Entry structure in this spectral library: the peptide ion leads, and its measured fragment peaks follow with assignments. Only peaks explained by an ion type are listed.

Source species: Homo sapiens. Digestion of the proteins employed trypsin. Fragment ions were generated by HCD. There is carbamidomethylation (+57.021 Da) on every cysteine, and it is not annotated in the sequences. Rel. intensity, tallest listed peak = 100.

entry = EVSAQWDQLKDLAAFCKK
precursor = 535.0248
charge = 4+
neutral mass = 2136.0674
| M/Z | relative abundance [%] | Annotation |
| :--- | :--- | :--- |
| 159.091 | 37 | imm(W) |
| 201.124 | 100 | a2 |
| 211.107 | 13 | b2-H2O |
| 229.118 | 16 | b2 |
| 258.145 | 12 | internal VSA |
| 275.208 | 14 | y2 |
| 298.140 | 33 | b3-H2O |
| 327.175 | 25 | y5++ |
| 430.170 | 11 | internal QWD |
| 435.239 | 35 | y3 |
| 540.795 | 8 | y9++ |
| 582.307 | 41 | y4 |
| 653.350 | 53 | y5 |
| 718.879 | 13 | y12++ |
| 724.376 | 50 | y6 |
| 811.924 | 23 | y13++ |
| 812.424 | 38 | y13++ isotope |
| 837.473 | 13 | y7 |
| 867.444 | 13 | y14-NH3++ |
| 952.485 | 35 | y8 |
| 1080.585 | 14 | y9 |
Posterior probability: 99%

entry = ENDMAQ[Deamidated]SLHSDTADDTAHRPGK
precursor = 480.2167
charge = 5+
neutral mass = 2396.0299
| M/Z | relative abundance [%] | Annotation |
| :--- | :--- | :--- |
| 110.072 | 12 | imm(H) |
| 129.103 | 13 | y1-H2O |
| 173.094 | 20 | internal TA |
| 173.130 | 9 | internal SL-CO |
| 201.089 | 25 | internal AQ[Deamidated] |
| 201.125 | 8 | internal SL |
| 219.082 | 18 | internal DM-CO |
| 226.084 | 30 | b2-H2O |
| 247.076 | 8 | internal DM |
| 297.680 | 15 | y5++ |
| 301.189 | 16 | y3 |
| 332.836 | 10 | y9+++ |
| 333.201 | 10 | y6++ |
| 338.184 | 8 | internal SLH |
| 341.112 | 84 | b3-H2O |
| 359.122 | 52 | b3 |
| 383.722 | 28 | y7++ |
| 441.236 | 38 | y8++ |
| 448.243 | 10 | internal HRPG |
| 457.292 | 13 | y4 |
| 472.153 | 23 | b4-H2O |
| 490.164 | 27 | b4 |
| 498.750 | 95 | y9++ |
| 503.238 | 28 | y14+++ |
| 534.269 | 21 | y10++ |
| 540.935 | 13 | y15+++ |
| 543.191 | 8 | b5-H2O |
| 561.202 | 13 | b5 |
| 569.944 | 100 | y16+++ |
| 594.352 | 15 | y5 |
| 612.959 | 65 | y17+++ |
| 636.638 | 50 | y18+++ |
| 665.390 | 10 | y6 |
| 685.824 | 19 | y13++ |
| 686.324 | 23 | y13++ isotope |
| 754.352 | 13 | y14++ |
| 754.852 | 14 | y14++ isotope |
Posterior probability: 90%
Not ruled out: ENDMAQSLHSDTADDTAHRPGK as its M+1 isotope (5%)

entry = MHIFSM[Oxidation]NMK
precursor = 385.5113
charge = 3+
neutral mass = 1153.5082
| M/Z | relative abundance [%] | Annotation |
| :--- | :--- | :--- |
| 233.164 | 3 | internal IF-CO |
| 241.112 | 6 | a2 |
| 261.159 | 3 | internal IF |
| 262.085 | 7 | internal M[Oxidation]N |
| 269.107 | 100 | b2 |
| 278.153 | 23 | y2 |
| 349.117 | 3 | internal SM[Oxidation]N |
| 364.178 | 9 | b3-H2O |
| 375.170 | 16 | y3-NH3 |
| 382.190 | 83 | b3 |
| 392.196 | 33 | y3 |
| 475.231 | 11 | y4-CH4SO |
| 501.263 | 6 | a4 |
| 529.264 | 11 | b4 |
| 539.231 | 19 | y4 |
| 562.262 | 18 | y5-CH4SO |
| 598.279 | 25 | b5-H2O |
| 608.253 | 8 | y5-H2O |
| 616.290 | 4 | b5 |
| 626.261 | 24 | y5 |
| 709.333 | 10 | y6-CH4SO |
Posterior probability: 99%

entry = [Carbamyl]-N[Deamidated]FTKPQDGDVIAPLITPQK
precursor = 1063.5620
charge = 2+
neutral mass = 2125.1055
| M/Z | relative abundance [%] | Annotation |
| :--- | :--- | :--- |
| 120.081 | 7 | imm(F) |
| 129.102 | 59 | y1-H2O |
| 147.113 | 5 | y1 |
| 183.150 | 6 | internal PL-CO |
| 198.123 | 5 | internal PQ-CO |
| 211.144 | 9 | internal PL |
| 212.139 | 10 | internal TK-H2O |
| 226.119 | 41 | internal PQ |
| 230.150 | 49 | internal TK |
| 257.161 | 4 | y2-H2O |
| 258.145 | 9 | y2-NH3 |
| 275.172 | 10 | y2 |
| 278.113 | 5 | a2 |
| 282.181 | 3 | internal IAP |
| 306.108 | 22 | b2 |
| 324.229 | 6 | internal PLI |
| 341.145 | 10 | internal PQD |
| 354.213 | 7 | y3-H2O |
| 355.198 | 5 | y3-NH3 |
| 372.224 | 100 | y3 |
| 387.152 | 4 | internal DGDV |
| 407.156 | 7 | b3 |
| 425.275 | 10 | internal PLIT |
| 455.260 | 8 | y4-H2O |
| 473.271 | 36 | y4 |
| 513.193 | 17 | internal PQDGD |
| 586.357 | 7 | y5 |
| 612.262 | 11 | internal PQDGDV |
| 796.492 | 34 | y7 |
| 860.491 | 4 | y16++ |
| 867.527 | 18 | y8 |
| 980.615 | 9 | y9 |
| 1079.682 | 6 | y10 |
| 1366.753 | 5 | y13 |
| 1367.765 | 5 | y13 isotope |
| 1591.871 | 30 | y15 |
Posterior probability: 99%

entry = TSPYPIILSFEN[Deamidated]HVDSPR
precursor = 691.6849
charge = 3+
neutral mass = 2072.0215
| M/Z | relative abundance [%] | Annotation |
| :--- | :--- | :--- |
| 189.087 | 18 | b2 |
| 300.119 | 11 | internal DSP |
| 324.227 | 33 | internal PII |
| 359.203 | 30 | y3 |
| 413.202 | 15 | y7++ |
| 437.312 | 10 | internal PIIL |
| 474.233 | 12 | y4 |
| 573.295 | 16 | y5 |
| 594.770 | 16 | y10++ |
| 651.316 | 24 | y11++ |
| 707.852 | 34 | y12++ |
| 710.354 | 41 | y6 |
| 803.917 | 19 | y14-H2O++ |
| 812.921 | 100 | y14++ |
| 825.378 | 28 | y7 |
| 942.981 | 13 | y16++ |
| 954.425 | 15 | y8 |
| 1101.493 | 21 | y9 |
| 1188.529 | 54 | y10 |
| 1301.614 | 35 | y11 |
| 1414.700 | 15 | y12 |
Posterior probability: 99%

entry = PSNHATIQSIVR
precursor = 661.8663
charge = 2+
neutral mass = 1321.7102
| M/Z | relative abundance [%] | Annotation |
| :--- | :--- | :--- |
| 110.072 | 19 | imm(H) |
| 112.087 | 2 | imm(R-NH3) |
| 175.120 | 38 | y1 |
| 181.109 | 3 | internal HA-CO |
| 185.093 | 4 | b2 |
| 209.105 | 8 | internal HA |
| 252.111 | 5 | internal NH |
| 274.190 | 6 | y2 |
| 281.127 | 8 | b3-H2O |
| 299.138 | 6 | b3 |
| 408.201 | 24 | a4 |
| 436.196 | 15 | b4 |
| 474.304 | 9 | y4 |
| 489.227 | 5 | b5-H2O |
| 507.236 | 18 | b5 |
| 584.355 | 7 | y5-H2O |
| 602.367 | 22 | y5 |
| 715.455 | 26 | y6 |
| 798.488 | 6 | y7-H2O |
| 816.499 | 100 | y7 |
| 887.536 | 94 | y8 |
| 1024.599 | 30 | y9 |
Posterior probability: 99%